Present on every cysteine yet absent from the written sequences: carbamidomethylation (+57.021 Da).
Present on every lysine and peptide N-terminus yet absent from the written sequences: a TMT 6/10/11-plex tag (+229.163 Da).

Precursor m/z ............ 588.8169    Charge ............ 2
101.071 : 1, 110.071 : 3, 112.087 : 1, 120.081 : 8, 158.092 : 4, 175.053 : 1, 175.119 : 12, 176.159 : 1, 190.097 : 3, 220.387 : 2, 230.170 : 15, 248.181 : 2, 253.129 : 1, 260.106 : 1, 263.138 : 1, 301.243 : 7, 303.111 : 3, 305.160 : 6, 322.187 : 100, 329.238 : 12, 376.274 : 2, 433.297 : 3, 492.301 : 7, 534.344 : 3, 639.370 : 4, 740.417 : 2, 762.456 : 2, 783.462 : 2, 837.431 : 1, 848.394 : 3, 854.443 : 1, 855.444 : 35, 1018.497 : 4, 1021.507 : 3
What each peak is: y1+ (175.12) | y2+ (322.19) | y6+ (848.39) | b1+ (329.24) | b2+ (492.30) | b3+ (639.37) | b4+ (740.42) | b5+ (855.44) | y1-NH3+ (158.09) | y2-NH3+ (305.16) | b5-H2O+ (837.43) | a1+ (301.24) | immonium R-NH3 (112.09) | immonium F (120.08) | cleaved tag (230.17)
Interpretation: VYFTDFR
Probability: 0.99
Next best: nothing close
Modified residues: only the fixed ones; Formula: C54[13C]4H82N11[15N]O14; Calculated monoisotopic mass: 1175.6178 Da; Precursor error: +1.2 ppm; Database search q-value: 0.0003; From protein: 4Fe-4S ferredoxin (DQK91_18085, A0A6P1ZBW3); Protein's organism: Oceanidesulfovibrio marinus; Measured neutral mass: 1175.619 Da

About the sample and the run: Sample from Oceanidesulfovibrio marinus. Experimental condition: run type: fraction series; strain: CS1; material: cells. Digest: trypsin. Data were collected with HCD fragmentation on Q Exactive Plus.